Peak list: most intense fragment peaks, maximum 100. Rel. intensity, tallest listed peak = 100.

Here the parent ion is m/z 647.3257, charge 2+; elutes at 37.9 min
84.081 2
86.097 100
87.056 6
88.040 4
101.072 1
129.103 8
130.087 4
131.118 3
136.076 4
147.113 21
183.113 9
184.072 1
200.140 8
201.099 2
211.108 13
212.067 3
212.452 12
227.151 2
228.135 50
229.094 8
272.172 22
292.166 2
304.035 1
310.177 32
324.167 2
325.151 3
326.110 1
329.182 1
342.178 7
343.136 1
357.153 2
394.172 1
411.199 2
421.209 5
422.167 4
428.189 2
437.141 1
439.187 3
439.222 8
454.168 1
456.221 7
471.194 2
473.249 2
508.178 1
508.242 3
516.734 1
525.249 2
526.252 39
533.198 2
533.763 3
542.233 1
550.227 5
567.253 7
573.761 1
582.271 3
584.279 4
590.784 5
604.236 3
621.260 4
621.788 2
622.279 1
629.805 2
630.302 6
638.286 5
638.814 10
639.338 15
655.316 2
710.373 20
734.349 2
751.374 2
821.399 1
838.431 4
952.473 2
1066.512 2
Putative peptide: LNNNQALSEYK
Probability correct: 99%
Could also be: none found
Modified residues: none; Formula: C55H88N16O20; Calculated monoisotopic mass: 1292.6361 Da; Precursor mass error: +0.6 ppm; Matched intensity: 80%; Backbone bonds with an ion: 10 of 10; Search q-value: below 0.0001; Source protein: 5-methyltetrahydropteroyltriglutamate--homocysteine S-methyltransferase (CNAG_01890, J9VXF1); Protein positions: 138-148; Organism: Cryptococcus neoformans; Precursor neutral mass: 1292.637 Da
Labelled peaks: 147.113 y1 +K | 310.177 y2 +Y | 439.222 y3 +E | 526.252 y4 +S | 639.338 y5 +L | 710.373 y6 +A | 838.431 y7 +Q | 952.473 y8 +N | 1066.512 y9 +N | 533.763 y9++ | 590.784 y10++ +N | 228.135 b2 +LN | 342.178 b3 +N | 456.221 b4 +N | 584.279 b5 +Q | 655.316 b6 +A | 129.103 y1-H2O | 130.087 y1-NH3 | 292.166 y2-H2O | 421.209 y3-H2O | 508.242 y4-H2O | 821.399 y7-NH3 | 525.249 y9-NH3++ | 582.271 y10-NH3++ | 211.108 b2-NH3 | 324.167 b3-H2O | 325.151 b3-NH3 | 567.253 b5-NH3 | 638.286 b6-NH3 | 751.374 b7-NH3 | 200.140 a2 | 638.814 parent-NH3++ | 201.099 int. NN-CO | 229.094 int. NN | 343.136 int. NNN | 357.153 int. NNQ | 428.189 int. NNQA | 471.194 int. NNNQ | 84.081 imm. K-NH3 | 86.097 imm. L/I | 87.056 imm. N | 101.072 imm. Q | 136.076 imm. Y

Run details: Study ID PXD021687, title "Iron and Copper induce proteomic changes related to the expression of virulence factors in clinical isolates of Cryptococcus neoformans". Sample organism: Cryptococcus neoformans VNI. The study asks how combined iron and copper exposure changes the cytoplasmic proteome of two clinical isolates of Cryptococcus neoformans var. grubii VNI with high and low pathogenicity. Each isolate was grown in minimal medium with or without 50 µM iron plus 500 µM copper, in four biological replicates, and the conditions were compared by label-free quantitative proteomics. Sample conditions: strain: clinical isolate 2807 (VNI); material: cytoplasmic protein extract of yeast cells; medium: minimal medium. Protein cleavage by trypsin. MS instrument: Q Exactive HF.